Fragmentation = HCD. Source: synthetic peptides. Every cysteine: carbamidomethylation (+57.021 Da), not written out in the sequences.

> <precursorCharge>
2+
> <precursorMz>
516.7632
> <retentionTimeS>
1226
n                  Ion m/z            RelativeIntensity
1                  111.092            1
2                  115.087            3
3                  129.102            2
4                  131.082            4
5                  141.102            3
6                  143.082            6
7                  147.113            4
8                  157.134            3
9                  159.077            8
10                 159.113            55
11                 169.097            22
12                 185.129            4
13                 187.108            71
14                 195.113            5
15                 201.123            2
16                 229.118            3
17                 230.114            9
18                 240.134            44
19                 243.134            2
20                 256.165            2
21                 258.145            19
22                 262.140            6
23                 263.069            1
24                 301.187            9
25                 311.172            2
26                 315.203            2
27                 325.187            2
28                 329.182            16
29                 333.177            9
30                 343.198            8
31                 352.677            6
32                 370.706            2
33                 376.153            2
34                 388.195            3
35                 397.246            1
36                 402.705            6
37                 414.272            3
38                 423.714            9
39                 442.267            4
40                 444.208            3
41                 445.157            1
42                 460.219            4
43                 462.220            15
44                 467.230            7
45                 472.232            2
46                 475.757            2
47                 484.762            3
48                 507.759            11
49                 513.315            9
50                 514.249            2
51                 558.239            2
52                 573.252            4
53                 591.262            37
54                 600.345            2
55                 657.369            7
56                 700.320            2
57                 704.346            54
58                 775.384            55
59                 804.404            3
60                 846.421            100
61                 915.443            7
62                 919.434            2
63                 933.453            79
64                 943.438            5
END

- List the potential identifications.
  VSAALEEADK
Estimated probability: 0.99
Other possibilities: none close

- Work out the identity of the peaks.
  y1 147.113; y2 262.140; y3 333.177; y4 462.220; y5 591.262; y6 704.346; y6++ 352.677; y7 775.384; y7++ 388.195; y8 846.421; y8++ 423.714; y9 933.453; y9++ 467.230; b2 187.108; b3 258.145; b4 329.182; b5 442.267; y1-H2O 129.102; y4-H2O 444.208; y5-H2O 573.252; y9-H2O 915.443; b2-H2O 169.097; b3-H2O 240.134; b4-H2O 311.172; a2 159.113; a4 301.187; a5 414.272; precursor-H2O++ 507.759; internal AA-CO 115.087; internal SA-CO 131.082; internal AA 143.082; internal AL-CO 157.134; internal SA 159.077; internal AL 185.129; internal SAA 230.114; internal LE 243.134; internal AAL 256.165; internal SAAL 343.198; internal EEAD 445.157

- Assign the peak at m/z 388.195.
  m/z: 388.195 | Ion: y7++ | Description: the last 7 residues (ALEEADK), charge 2+

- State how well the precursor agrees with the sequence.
  Theory gives m/z 516.7640; the error is then -1.6 ppm.

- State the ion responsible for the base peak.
  The annotation at m/z 846.421 is y8, which stands for the last 8 residues (AALEEADK), charge 1+.

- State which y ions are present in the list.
  y1, y2, y3, y4, y5, y6, y7, y8 and y9.